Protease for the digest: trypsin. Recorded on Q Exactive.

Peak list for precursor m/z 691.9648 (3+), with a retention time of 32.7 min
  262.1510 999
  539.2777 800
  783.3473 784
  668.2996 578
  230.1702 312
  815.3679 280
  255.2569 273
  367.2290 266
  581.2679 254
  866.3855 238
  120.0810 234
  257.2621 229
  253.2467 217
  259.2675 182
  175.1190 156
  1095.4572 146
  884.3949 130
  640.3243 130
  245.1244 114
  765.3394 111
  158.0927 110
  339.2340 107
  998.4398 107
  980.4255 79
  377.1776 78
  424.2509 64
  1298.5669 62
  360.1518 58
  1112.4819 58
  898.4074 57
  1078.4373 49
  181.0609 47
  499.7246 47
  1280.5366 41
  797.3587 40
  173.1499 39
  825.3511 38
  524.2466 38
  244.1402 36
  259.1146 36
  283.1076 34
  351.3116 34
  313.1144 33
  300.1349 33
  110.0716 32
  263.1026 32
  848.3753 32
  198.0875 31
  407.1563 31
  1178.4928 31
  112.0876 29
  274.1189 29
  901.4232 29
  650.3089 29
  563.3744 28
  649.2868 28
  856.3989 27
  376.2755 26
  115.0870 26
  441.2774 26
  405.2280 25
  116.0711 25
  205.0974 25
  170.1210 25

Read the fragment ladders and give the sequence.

Since the precursor at m/z 691.9648 has charge 3+, its neutral mass is 2072.873 Da.

In the y series, reading runs from the C-terminus and begins at water plus a proton (19.018):
y1 175.1190: +156.1012 = R
y2 262.1510: +87.0320 = S
y3 377.1776: +115.0266 = D
y4 524.2466: +147.0690 = F
y5 581.2679: +57.0213 = G
y6 668.2996: +87.0317 = S
y7 815.3679: +147.0683 = F
Going from the last y ion to the whole peptide (MH+): 1258.51 = an unresolved gap

b series, reading in from the N-terminus, initial value a proton (1.007):
b1 367.2290: +366.2217 = H with the terminal +229.16
b2 424.2509: +57.0219 = G
b3 539.2777: +115.0268 = D
b5 783.3473: +244.0696 = a gap consistent with D + E, or M(+15.99) + P
b6 884.3949: +101.0476 = T
b7 998.4398: +114.0449 = N
b8 1112.4819: +114.0421 = N

b 1112.4819 plus y 815.3679 differs from the neutral mass plus two protons by 147.04 = M(+15.99)

Putting the steps together: (tmt)-HGD[244.0696 Da]TNNM(ox)FSGFDSR. This is not a full sequence.

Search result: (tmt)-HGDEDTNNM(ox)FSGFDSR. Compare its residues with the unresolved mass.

ED weighs 244.070, for the gap of 244.0696.
The whole peptide comes to 2072.870 Da, against 2072.873 measured.

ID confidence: confident
Explained peaks: 110.0716 = imm(H) | 112.0876 = imm(R-NH3) | 120.0810 = imm(F) | 158.0927 = y1-NH3 | 175.1190 = y1 | 205.0974 = internal GF | 230.1702 = tag ion | 244.1402 = y2-H2O | 245.1244 = y2-NH3 | 262.1510 = y2 | 263.1026 = internal FD | 339.2340 = a1 | 360.1518 = y3-NH3 | 367.2290 = b1 | 377.1776 = y3 | 407.1563 = internal SGFD | 424.2509 = b2 | 499.7246 = b7^2 | 524.2466 = y4 | 539.2777 = b3 | 581.2679 = y5 | 650.3089 = b4-H2O | 668.2996 = y6 | 765.3394 = b5-H2O | 783.3473 = b5 | 797.3587 = y7-H2O | 815.3679 = y7 | 856.3989 = a6 | 866.3855 = b6-H2O | 884.3949 = b6 | 898.4074 = y8-CH4SO | 980.4255 = b7-H2O | 998.4398 = b7 | 1095.4572 = b8-NH3 | 1112.4819 = b8